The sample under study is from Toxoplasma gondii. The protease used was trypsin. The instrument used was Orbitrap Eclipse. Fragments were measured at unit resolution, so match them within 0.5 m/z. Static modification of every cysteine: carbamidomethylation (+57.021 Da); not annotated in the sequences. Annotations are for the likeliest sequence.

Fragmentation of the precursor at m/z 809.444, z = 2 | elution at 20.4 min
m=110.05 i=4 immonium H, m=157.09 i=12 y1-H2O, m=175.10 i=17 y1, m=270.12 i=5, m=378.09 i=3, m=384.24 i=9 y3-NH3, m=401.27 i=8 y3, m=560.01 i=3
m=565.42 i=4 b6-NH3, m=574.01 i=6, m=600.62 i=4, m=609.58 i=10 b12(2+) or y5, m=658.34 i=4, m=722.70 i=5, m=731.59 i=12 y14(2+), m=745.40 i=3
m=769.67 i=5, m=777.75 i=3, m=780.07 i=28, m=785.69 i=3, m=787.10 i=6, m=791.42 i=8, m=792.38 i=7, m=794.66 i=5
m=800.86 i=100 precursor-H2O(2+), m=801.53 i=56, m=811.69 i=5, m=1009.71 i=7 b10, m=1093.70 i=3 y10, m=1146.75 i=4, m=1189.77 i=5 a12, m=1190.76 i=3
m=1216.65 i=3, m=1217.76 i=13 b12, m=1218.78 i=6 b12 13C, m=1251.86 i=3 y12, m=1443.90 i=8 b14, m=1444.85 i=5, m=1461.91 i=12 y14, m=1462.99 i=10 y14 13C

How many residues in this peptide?
Residue count: 15.

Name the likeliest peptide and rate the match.
- RPLSAGVSIQHAPER | confident